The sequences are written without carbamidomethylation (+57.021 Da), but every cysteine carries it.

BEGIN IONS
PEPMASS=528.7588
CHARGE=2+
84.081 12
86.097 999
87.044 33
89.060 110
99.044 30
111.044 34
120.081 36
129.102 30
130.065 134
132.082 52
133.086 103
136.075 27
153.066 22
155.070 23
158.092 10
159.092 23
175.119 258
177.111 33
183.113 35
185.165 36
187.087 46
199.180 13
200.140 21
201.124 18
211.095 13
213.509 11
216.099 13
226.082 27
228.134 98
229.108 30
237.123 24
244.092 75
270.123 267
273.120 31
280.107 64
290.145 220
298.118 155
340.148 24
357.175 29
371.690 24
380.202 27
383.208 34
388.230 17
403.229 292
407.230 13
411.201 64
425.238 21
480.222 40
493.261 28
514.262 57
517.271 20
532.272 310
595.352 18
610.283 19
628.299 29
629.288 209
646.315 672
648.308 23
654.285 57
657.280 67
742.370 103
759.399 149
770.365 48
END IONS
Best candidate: (-17.03)-QWLNEIDR
Assignment confidence: 99%
PTMs: cyclisation to pyroglutamate on the N-terminus | Elemental formula: C47H69N13O15 | Bond coverage: 6 of 7 | Precursor neutral mass: 1055.503 Da
Annotation: Imm-L/I 86.097; y1-NH3 158.092; Imm-W 159.092; y1 175.119; internal LN-CO 200.140; internal NE-CO 216.099; internal NE-H2O 226.082; internal LN 228.134; internal NE 244.092; a2 270.123; y2-NH3 273.120; b2-H2O 280.107; y2 290.145; b2 298.118; internal LNE 357.175; y6-NH3++ 371.690; y6++ 380.202; a3 383.208; y3 403.229; b3 411.201; y4-H2O 514.262; y4 532.272; y5-H2O 628.299; y5-NH3 629.288; y5 646.315; b5 654.285; y6-NH3 742.370; y6 759.399

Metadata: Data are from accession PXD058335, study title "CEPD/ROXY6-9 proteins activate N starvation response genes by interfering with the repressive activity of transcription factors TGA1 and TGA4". Material from Arabidopsis thaliana was analysed. The sample: strain: Col-0; material: root; treatment: biotin 150 µM, 1 h; extract: streptavidin pull-down of biotinylated proteins. Peptides were generated by digestion with trypsin. Recorded on Q Exactive HF. Fragment m/z values are singly charged equivalents where a charge could be assigned, and as recorded otherwise.